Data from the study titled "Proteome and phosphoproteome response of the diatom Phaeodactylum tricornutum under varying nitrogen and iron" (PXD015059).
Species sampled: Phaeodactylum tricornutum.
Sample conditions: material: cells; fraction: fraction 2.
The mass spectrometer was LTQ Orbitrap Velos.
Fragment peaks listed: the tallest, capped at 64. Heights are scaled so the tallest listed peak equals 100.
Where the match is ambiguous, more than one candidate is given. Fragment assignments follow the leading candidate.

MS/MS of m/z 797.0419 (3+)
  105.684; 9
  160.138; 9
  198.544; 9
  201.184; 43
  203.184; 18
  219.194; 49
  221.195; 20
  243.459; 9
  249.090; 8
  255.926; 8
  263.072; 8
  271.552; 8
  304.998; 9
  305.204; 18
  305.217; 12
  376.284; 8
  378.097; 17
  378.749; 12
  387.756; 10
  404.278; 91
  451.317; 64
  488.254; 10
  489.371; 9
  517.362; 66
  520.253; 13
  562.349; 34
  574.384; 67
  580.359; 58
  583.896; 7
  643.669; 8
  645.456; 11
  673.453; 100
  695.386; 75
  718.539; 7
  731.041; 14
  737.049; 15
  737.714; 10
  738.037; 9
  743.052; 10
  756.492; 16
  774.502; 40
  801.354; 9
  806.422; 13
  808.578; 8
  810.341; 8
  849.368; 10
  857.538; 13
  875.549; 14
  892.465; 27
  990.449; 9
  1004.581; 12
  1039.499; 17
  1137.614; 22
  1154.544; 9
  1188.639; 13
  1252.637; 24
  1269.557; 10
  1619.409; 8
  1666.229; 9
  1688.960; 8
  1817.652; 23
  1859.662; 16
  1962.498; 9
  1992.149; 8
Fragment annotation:
* 249.090 = TM(ox) internal
* 263.072 = M(ox)D internal
* 305.217 = cleaved tag
* 376.284 = a1
* 378.097 = M(ox)DD internal
* 404.278 = b1
* 451.317 = y1
* 489.371 = a2
* 517.362 = b2
* 520.253 = y6-H3PO4(2+)
* 562.349 = y2-H2O
* 574.384 = b3
* 580.359 = y2
* 645.456 = a4
* 673.453 = b4
* 695.386 = y3
* 756.492 = b5-H2O
* 774.502 = b5
* 806.422 = y4-NH3
* 857.538 = b6-H2O
* 875.549 = b6
* 892.465 = y5-H3PO4
* 990.449 = y5
* 1004.581 = b7-H2O
* 1039.499 = y6-H3PO4
* 1137.614 = b8
* 1188.639 = b9-CH4SO
* 1252.637 = b9
* 1269.557 = y8-H3PO4
What it could be:
1) (itraq8)-VLGVTTM(ox)DDM(ox)S(ph)QDEK(itraq8) (99%)
Mods: an iTRAQ 8-plex tag on the N-terminus, oxidation on M7, oxidation on M10, phosphorylation on S11 and an iTRAQ 8-plex tag on K15; Molecular formula: C81[13C]14H162N23[15N]2O39PS2; Error: -0.5 ppm; Intensity explained: 66%; Bond coverage: 12 of 14; Precursor neutral mass: 2388.104 Da; Stretches of unproven order: M7-D8, S11-Q12